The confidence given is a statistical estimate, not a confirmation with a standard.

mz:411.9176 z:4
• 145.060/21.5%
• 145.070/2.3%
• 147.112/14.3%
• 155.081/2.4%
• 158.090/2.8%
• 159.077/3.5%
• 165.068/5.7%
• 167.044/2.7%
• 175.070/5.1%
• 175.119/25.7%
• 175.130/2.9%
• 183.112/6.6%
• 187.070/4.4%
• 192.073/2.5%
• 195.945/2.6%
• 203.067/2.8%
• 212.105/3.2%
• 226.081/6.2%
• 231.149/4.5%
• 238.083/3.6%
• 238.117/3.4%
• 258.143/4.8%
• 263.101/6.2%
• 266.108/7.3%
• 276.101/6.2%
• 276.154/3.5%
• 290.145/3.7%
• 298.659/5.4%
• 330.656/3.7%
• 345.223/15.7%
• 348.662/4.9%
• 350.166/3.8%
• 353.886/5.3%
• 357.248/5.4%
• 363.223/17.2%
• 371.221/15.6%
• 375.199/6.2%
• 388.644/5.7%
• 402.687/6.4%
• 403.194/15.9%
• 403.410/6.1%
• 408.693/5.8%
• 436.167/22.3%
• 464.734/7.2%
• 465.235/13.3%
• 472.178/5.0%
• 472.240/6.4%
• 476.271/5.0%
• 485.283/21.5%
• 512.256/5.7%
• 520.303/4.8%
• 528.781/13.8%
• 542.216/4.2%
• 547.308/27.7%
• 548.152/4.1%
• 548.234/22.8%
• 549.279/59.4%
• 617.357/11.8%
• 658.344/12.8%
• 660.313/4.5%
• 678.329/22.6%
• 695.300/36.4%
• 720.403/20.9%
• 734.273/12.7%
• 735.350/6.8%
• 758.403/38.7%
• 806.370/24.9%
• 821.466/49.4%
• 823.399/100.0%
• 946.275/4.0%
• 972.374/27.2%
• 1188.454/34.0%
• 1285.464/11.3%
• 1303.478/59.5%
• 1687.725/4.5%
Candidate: NQVDSETHC(cys)HAER, 90%
Precursor error: -0.2 ppm
Explained intensity: 22%
Cleavages seen: 8 of 12
Protein match: DNA dC->dU-editing enzyme APOBEC-3C (APOBEC3C, Q9NRW3)
Position in protein: 57-69
Neutral mass: 1643.641 Da
Labelled peaks:
1303.478  y10
1188.454  y9
972.374  y7
175.119  y1
436.167  y6(2+)
734.273  y5
1285.464  y10-18
226.081  b2-17
375.199  y3
512.256  y4
542.216  y8-18(2+)
158.090  y1-17

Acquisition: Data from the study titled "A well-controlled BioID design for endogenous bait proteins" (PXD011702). In terms of species, the sample is from Homo sapiens. Recorded for this sample: strain: HCT116; material: cells; treatment: doxorubicin and biotin; dose: doxorubicin 1 µM; biotin 50 µM; time: 24 h; medium: McCoy's 5A with dialyzed FBS; extract: streptavidin enrichment of biotinylated proteins. Digest: trypsin. Recorded on Q Exactive. Where isotope peaks gave a fragment's charge, it was converted to its singly charged m/z.